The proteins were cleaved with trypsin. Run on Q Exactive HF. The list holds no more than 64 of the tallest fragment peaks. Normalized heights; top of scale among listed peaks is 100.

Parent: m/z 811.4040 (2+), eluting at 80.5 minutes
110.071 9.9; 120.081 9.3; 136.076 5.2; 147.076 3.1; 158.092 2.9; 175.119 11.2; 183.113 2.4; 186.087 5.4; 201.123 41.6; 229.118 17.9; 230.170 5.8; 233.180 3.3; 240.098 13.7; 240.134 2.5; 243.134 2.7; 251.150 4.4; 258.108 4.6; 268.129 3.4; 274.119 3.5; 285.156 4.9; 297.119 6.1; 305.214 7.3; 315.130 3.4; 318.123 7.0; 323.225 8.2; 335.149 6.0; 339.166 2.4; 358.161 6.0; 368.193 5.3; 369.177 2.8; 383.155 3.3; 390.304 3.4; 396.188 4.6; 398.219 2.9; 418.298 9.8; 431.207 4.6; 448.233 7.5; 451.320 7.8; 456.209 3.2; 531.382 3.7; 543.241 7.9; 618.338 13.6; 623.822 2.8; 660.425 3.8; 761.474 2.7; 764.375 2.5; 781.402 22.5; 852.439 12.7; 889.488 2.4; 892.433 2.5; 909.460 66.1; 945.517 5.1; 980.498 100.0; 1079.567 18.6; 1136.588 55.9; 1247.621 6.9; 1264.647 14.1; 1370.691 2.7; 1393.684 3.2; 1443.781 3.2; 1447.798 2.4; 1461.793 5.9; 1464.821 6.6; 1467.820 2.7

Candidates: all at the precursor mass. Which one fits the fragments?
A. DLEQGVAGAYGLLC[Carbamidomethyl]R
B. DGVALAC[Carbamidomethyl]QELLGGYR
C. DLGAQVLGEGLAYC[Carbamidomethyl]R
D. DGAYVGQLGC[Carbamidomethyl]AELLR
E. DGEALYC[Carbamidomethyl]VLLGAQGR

It's A: DLEQGVAGAYGLLC[Carbamidomethyl]R.

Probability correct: 99%
Peak assignments: 136.076 (Y immonium), 158.092 (y1-NH3), 175.119 (y1), 186.087 (int. QG), 201.123 (a2), 229.118 (b2), 240.098 (int. EQ-H2O), 243.134 (int. LE), 258.108 (int. EQ), 274.119 (int. LC[Carbamidomethyl]), 285.156 (int. QGV), 297.119 (int. EQG-H2O), 315.130 (int. EQG), 318.123 (y2-NH3), 335.149 (y2), 358.161 (b3), 431.207 (y3-NH3), 448.233 (y3), 543.241 (b5), 618.338 (y5), 764.375 (y6-NH3), 781.402 (y6), 852.439 (y7), 892.433 (y8-NH3), 909.460 (y8), 980.498 (y9), 1079.567 (y10), 1136.588 (y11), 1247.621 (y12-NH3), 1264.647 (y12), 1393.684 (y13)